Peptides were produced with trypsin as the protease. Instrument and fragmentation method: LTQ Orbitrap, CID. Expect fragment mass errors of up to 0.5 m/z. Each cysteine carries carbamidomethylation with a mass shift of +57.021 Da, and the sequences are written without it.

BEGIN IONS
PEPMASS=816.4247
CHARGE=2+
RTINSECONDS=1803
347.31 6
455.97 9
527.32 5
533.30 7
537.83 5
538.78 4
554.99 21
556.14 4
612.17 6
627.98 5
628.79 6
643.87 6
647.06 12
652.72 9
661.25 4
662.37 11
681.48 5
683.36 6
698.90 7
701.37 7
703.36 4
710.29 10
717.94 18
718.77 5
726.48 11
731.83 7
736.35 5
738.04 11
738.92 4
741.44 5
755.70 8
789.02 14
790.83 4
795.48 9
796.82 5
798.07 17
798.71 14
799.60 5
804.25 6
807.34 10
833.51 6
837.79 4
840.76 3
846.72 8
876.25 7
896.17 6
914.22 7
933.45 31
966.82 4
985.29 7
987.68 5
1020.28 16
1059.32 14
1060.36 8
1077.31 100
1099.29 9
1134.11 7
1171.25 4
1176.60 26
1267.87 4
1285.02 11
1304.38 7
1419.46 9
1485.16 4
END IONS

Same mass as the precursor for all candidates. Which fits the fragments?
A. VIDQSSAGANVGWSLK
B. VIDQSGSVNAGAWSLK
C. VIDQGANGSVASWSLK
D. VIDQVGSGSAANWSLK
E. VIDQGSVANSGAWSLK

(D)
Matched b and y ions: 10 for A, 11 for B, 11 for C, 22 for D and 12 for E.

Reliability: 0.99
What each peak is:
b(4)	455.97
b(5)	554.99
b(5) M+1	556.14
b(6)	612.17
y(5)	647.06
y(13)++	652.72
y(14)++	710.29
y(6)	717.94
y(6) M+1	718.77
b(8)-H2O	738.04
b(8)-H2O M+1	738.92
y(7)	789.02
parent-H2O++	807.34
y(8)	876.25
b(10)-H2O	896.17
b(10)	914.22
y(9)	933.45
b(11)	985.29
y(10)	1020.28
y(11)-H2O	1059.32
y(11)-H2O M+1	1060.36
y(11)	1077.31
b(12)	1099.29
y(12)	1176.60
y(13)	1304.38
y(14)	1419.46